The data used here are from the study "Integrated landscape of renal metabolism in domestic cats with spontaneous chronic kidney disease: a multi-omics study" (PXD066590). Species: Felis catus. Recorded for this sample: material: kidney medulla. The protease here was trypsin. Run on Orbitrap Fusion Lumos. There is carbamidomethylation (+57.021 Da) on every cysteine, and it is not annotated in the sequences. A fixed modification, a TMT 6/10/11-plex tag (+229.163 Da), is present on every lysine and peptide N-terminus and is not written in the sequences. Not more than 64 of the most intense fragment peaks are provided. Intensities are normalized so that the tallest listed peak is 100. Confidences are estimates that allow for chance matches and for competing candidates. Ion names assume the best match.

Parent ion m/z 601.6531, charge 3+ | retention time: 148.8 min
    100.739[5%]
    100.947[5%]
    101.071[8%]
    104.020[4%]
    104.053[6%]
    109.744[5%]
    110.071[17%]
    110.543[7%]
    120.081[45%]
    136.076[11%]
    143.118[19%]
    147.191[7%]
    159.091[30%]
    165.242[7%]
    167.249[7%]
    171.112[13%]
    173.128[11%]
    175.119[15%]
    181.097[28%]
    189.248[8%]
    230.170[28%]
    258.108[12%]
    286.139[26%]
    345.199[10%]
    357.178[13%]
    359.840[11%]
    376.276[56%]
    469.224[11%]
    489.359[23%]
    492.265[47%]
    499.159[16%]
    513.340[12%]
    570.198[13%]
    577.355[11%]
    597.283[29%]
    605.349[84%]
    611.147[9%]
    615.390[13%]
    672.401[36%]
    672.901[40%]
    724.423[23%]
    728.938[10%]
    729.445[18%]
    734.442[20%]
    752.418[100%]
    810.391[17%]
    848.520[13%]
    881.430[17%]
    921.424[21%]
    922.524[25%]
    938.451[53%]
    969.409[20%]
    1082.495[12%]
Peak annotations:
y1 175.119
y3 469.224
y4 597.283
y6 810.391
y7 881.430
y8 938.451
b1 345.199
b2 492.265
b3 605.349
b4 752.418
b6 922.524
y8-NH3 921.424
a3 577.355
a4 724.423
LG-CO internal 143.118
LG internal 171.112
imm Q 101.071
imm M 104.053
imm F 120.081
imm Y 136.076
cleaved tag 230.170
ID: DFLFLGANVQYMR (confidence 99%)
Elemental formula: C81[13C]4H128N19[15N]O21S
Calculated monoisotopic mass: 1801.9388 Da
Mass error: -0.7 ppm
Share of listed intensity explained: 54%
Backbone bonds with an ion: 10 of 12
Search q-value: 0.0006
From protein: Lipopolysaccharide-binding protein (LBP, A0ABI8A2Q5)
Protein positions: 484-496
Neutral mass: 1801.937 Da
Stretches of unproven order: N8-V9, Y11-M12